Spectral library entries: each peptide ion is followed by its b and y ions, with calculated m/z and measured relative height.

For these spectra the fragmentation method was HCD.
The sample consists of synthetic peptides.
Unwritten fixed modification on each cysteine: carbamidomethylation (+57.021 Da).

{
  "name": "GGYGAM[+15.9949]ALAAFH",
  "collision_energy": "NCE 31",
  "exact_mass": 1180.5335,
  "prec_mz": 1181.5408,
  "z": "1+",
  "mzs": [156.077, 303.145, 335.135, 374.182, 406.172, 445.219, 553.208, 558.303, 624.245, 629.341, 737.329, 808.366, 879.403, 904.435, 1026.471],
  "intensities": [940, 710, 50, 650, 170, 1000, 130, 500, 290, 400, 230, 270, 280, 80, 150],
  "label": ["y1", "y2", "b4", "y3", "b5", "y4", "b6", "y5", "b7", "y6", "b8", "b9", "b10", "y9", "b11"]
}

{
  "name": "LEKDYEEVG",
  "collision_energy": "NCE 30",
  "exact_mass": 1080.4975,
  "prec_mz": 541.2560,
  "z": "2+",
  "mzs": [175.108, 243.134, 304.150, 371.229, 389.685, 454.206, 486.256, 503.740, 649.319, 778.362, 839.378, 907.404, 968.421],
  "intensities": [430, 160, 20, 20, 80, 270, 90, 40, 60, 210, 140, 1000, 50],
  "label": ["y2", "b2", "y3", "b3", "b6(2+)", "b7(2+)", "b4", "b8(2+)", "b5", "b6", "y7", "b7", "y8"]
}

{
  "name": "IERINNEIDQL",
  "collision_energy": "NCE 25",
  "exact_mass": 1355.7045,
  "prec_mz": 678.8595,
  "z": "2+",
  "mzs": [132.102, 243.134, 260.160, 370.706, 375.187, 399.235, 435.227, 488.271, 491.769, 512.319, 549.283, 557.796, 613.312, 617.314, 626.362, 731.357, 740.405, 845.400, 869.448, 958.484, 982.532, 1097.559, 1114.585, 1225.617, 1243.628],
  "intensities": [50, 310, 240, 20, 250, 100, 430, 50, 170, 90, 420, 230, 250, 20, 130, 10, 140, 10, 700, 10, 1000, 590, 40, 120, 10],
  "label": ["y1", "b2", "y2", "b6(2+)", "y3", "b3", "b7(2+)", "y4", "b8(2+)", "b4", "b9(2+)", "y9(2+)", "b10(2+)", "y5", "b5", "y6", "b6", "y7", "b7", "y8", "b8", "b9", "y9", "b10", "y10"]
}

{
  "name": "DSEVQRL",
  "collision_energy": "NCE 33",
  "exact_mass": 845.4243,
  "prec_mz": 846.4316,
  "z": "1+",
  "mzs": [132.102, 203.066, 288.203, 332.109, 416.262, 431.177, 515.330, 559.236, 644.373, 715.337, 731.405],
  "intensities": [10, 50, 60, 360, 50, 200, 280, 40, 30, 170, 1000],
  "label": ["y1", "b2", "y2", "b3", "y3", "b4", "y4", "b5", "y5", "b6", "y6"]
}

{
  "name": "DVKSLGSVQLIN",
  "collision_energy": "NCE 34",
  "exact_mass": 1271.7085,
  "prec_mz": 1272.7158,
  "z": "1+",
  "mzs": [133.061, 215.103, 246.145, 343.198, 359.229, 430.230, 487.287, 543.314, 600.335, 687.367, 730.409, 786.436, 843.493, 914.494, 1027.578, 1058.620, 1140.662, 1157.689],
  "intensities": [80, 120, 170, 430, 90, 980, 150, 670, 530, 470, 70, 870, 70, 930, 1000, 200, 810, 100],
  "label": ["y1", "b2", "y2", "b3", "y3", "b4", "y4", "b5", "b6", "b7", "y7", "b8", "y8", "b9", "b10", "y10", "b11", "y11"]
}

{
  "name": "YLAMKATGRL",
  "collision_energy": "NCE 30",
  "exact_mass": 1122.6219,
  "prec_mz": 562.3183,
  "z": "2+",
  "mzs": [132.102, 277.155, 323.206, 345.224, 348.192, 388.726, 424.245, 446.272, 479.232, 480.787, 496.771, 517.309, 645.404, 678.364, 776.445, 847.482, 960.566],
  "intensities": [100, 670, 180, 70, 870, 150, 900, 230, 30, 480, 130, 840, 610, 50, 460, 1000, 50],
  "label": ["y1", "b2", "y6(2+)", "y3", "b3", "y7(2+)", "y8(2+)", "y4", "b4", "y9(2+)", "b9(2+)", "y5", "y6", "b6", "y7", "y8", "y9"]
}

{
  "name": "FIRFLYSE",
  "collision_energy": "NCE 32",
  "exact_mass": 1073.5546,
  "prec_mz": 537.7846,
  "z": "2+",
  "mzs": [148.060, 235.092, 261.160, 398.156, 417.261, 464.258, 564.329, 677.413, 814.409, 840.477, 927.509],
  "intensities": [800, 1000, 70, 50, 260, 30, 260, 930, 380, 990, 330],
  "label": ["y1", "y2", "b2", "y3", "b3", "b7(2+)", "b4", "b5", "y6", "b6", "b7"]
}

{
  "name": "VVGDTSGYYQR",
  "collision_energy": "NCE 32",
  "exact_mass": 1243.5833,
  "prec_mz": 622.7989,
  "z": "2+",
  "mzs": [175.119, 199.144, 256.166, 303.178, 371.193, 466.241, 629.304, 686.326, 773.358, 874.405, 989.432, 1046.454, 1145.522],
  "intensities": [130, 160, 20, 30, 10, 70, 40, 150, 200, 370, 110, 1000, 80],
  "label": ["y1", "b2", "b3", "y2", "b4", "y3", "y4", "y5", "y6", "y7", "y8", "y9", "y10"]
}

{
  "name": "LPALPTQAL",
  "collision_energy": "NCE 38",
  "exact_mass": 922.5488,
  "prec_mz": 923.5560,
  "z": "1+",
  "mzs": [132.102, 203.139, 211.144, 282.181, 331.198, 395.265, 432.245, 529.298, 642.382],
  "intensities": [100, 10, 430, 1000, 80, 120, 40, 200, 30],
  "label": ["y1", "y2", "b2", "b3", "y3", "b4", "y4", "y5", "y6"]
}

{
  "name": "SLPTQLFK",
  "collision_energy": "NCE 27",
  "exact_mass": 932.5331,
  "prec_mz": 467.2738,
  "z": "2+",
  "mzs": [147.113, 201.123, 294.181, 367.216, 407.265, 535.324, 636.372, 733.424],
  "intensities": [20, 150, 20, 1000, 20, 40, 80, 770],
  "label": ["y1", "b2", "y2", "y6(2+)", "y3", "y4", "y5", "y6"]
}

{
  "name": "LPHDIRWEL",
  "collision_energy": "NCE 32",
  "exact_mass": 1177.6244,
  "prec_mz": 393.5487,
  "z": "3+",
  "mzs": [132.102, 211.144, 348.203, 366.711, 459.751, 463.230, 484.751, 524.272, 533.277, 603.325, 716.409, 732.415, 831.436, 968.495],
  "intensities": [240, 50, 20, 40, 20, 50, 1000, 120, 240, 170, 570, 20, 890, 250],
  "label": ["y1", "b2", "b3", "b6(2+)", "b7(2+)", "b4", "y7(2+)", "b8(2+)", "y8(2+)", "y4", "y5", "b6", "y6", "y7"]
}

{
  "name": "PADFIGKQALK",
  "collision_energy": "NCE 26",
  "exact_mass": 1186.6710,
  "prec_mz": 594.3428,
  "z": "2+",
  "mzs": [147.113, 169.097, 260.197, 284.124, 331.234, 379.250, 431.193, 452.784, 459.293, 464.748, 510.298, 521.290, 544.277, 545.816, 587.388, 601.298, 644.409, 729.393, 757.493, 857.452, 904.561, 928.489, 1019.588, 1041.573, 1090.625],
  "intensities": [360, 310, 140, 620, 80, 20, 620, 80, 160, 90, 540, 80, 420, 450, 80, 30, 1000, 90, 530, 70, 420, 190, 640, 420, 230],
  "label": ["y1", "b2", "y2", "b3", "y3", "y7(2+)", "b4", "y8(2+)", "y4", "b9(2+)", "y9(2+)", "b10(2+)", "b5", "y10(2+)", "y5", "b6", "y6", "b7", "y7", "b8", "y8", "b9", "y9", "b10", "y10"]
}

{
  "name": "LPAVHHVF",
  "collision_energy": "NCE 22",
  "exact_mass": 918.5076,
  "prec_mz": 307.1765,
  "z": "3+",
  "mzs": [166.086, 265.155, 319.674, 328.187, 355.193, 402.214, 403.719, 518.309, 539.273, 638.341, 655.367, 709.378],
  "intensities": [90, 70, 20, 30, 50, 90, 1000, 20, 80, 110, 20, 130],
  "label": ["y1", "y2", "y5(2+)", "b6(2+)", "y6(2+)", "y3", "y7(2+)", "b5", "y4", "y5", "b6", "y6"]
}

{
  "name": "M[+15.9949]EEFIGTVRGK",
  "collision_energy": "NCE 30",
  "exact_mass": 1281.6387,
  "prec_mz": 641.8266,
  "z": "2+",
  "mzs": [147.113, 204.134, 277.085, 360.235, 406.128, 439.266, 459.304, 503.788, 540.263, 553.196, 560.352, 568.309, 617.373, 666.280, 730.457, 877.525, 1006.568, 1079.519, 1135.611],
  "intensities": [70, 10, 360, 50, 420, 20, 50, 70, 10, 210, 100, 30, 1000, 40, 480, 510, 340, 20, 80],
  "label": ["y1", "y2", "b2", "y3", "b3", "y8(2+)", "y4", "y9(2+)", "b9(2+)", "b4", "y5", "y10(2+)", "y6", "b5", "y7", "y8", "y9", "b9", "y10"]
}